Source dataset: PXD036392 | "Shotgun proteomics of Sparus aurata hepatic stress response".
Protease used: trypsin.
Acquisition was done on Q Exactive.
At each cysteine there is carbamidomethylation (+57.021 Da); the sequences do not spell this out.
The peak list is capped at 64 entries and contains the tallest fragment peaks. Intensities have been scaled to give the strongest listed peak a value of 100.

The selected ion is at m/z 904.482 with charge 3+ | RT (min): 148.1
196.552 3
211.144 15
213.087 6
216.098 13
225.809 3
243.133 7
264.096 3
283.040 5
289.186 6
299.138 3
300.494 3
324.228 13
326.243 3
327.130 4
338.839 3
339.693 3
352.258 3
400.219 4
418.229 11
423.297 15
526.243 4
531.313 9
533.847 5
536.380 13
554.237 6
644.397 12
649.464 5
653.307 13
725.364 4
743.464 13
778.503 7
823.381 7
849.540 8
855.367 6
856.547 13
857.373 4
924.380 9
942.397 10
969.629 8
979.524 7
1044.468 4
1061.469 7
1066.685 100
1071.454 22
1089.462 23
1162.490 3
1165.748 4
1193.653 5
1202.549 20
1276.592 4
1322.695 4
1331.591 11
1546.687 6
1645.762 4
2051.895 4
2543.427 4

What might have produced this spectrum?
AVMDHVSDSFLETNVPLLVLIEAAK
Reliability: 99%
Lower-ranked matches: n/a

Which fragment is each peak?
289.186 y3; 418.229 y4; 531.313 y5; 644.397 y6; 743.464 y7; 856.547 y8; 969.629 y9; 1066.685 y10; 533.847 y10++; 1165.748 y11; 554.237 b5; 653.307 b6; 855.367 b8; 942.397 b9; 1089.462 b10; 1202.549 b11; 1331.591 b12; 1546.687 b14; 1645.762 b15; 823.381 b15++; 400.219 y4-H2O; 924.380 b9-H2O; 1071.454 b10-H2O; 526.243 a5; 1061.469 a10; 211.144 int PL; 216.098 int TN; 243.133 int LE; 324.228 int PLL; 326.243 int LLV; 423.297 int VPLL; 536.380 int PLLVL; 649.464 int PLLVLI

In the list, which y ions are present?
y3, y4, y5, y6, y7, y8, y9, y10 and y11.

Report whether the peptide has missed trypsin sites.
Missed cleavages: none.